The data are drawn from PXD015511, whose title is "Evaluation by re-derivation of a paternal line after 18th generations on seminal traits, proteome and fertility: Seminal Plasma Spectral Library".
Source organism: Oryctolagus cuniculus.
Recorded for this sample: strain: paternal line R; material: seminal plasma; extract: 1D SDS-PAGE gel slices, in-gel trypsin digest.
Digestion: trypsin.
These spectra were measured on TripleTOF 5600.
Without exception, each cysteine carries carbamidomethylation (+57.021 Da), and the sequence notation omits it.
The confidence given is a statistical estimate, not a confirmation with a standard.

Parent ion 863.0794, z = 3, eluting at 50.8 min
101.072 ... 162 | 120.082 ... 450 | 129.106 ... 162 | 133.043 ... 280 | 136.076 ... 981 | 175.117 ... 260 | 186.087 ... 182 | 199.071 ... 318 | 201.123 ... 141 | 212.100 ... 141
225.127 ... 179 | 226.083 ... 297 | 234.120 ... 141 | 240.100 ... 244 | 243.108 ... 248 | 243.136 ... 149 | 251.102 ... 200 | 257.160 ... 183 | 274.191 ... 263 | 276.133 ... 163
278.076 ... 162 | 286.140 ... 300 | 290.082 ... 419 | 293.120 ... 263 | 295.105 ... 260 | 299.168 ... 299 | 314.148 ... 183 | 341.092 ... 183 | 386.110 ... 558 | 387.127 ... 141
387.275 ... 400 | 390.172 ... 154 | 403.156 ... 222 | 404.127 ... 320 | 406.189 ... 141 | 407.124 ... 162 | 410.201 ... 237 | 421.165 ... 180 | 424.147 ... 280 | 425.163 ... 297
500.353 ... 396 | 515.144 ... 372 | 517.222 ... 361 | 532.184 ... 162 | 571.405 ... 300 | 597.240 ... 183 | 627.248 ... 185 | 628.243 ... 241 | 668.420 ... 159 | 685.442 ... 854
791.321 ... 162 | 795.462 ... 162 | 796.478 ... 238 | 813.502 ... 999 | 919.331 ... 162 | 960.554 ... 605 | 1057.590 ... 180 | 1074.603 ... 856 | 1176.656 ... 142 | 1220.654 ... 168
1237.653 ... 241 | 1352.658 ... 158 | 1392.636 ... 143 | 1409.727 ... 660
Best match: QNCELYEQLGDYNFQNALLVR
Posterior probability: 99%
PTMs: only the fixed ones
Chemical formula: C113H171N31O37S
Mass error: -0.4 ppm
Matched intensity: 64%
Bond coverage: 12 of 20
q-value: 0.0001
Precursor neutral mass: 2586.216 Da
Annotated peaks: 175.117 [y(1)] | 274.191 [y(2)] | 387.275 [y(3)] | 500.353 [y(4)] | 685.442 [y(6)] | 813.502 [y(7)] | 960.554 [y(8)] | 1074.603 [y(9)] | 1237.653 [y(10)] | 1409.727 [y(12)] | 243.108 [b(2)] | 532.184 [b(4)] | 257.160 [y(2)-NH3] | 668.420 [y(6)-NH3] | 796.478 [y(7)-NH3] | 1057.590 [y(9)-NH3] | 1220.654 [y(10)-NH3] | 226.083 [b(2)-NH3] | 386.110 [b(3)-NH3] | 627.248 [b(5)-H2O] | 628.243 [b(5)-NH3] | 101.072 [a(1)] | 186.087 [int(NA)] | 243.136 [int(EL)] | 276.133 [int(FQ)] | 286.140 [int(LGD)] | 290.082 [int(CE)] | 314.148 [int(QNA)] | 404.127 [int(NCE)] | 120.082 [Imm-F] | 133.043 [Imm-C(cam)] | 136.076 [Imm-Y]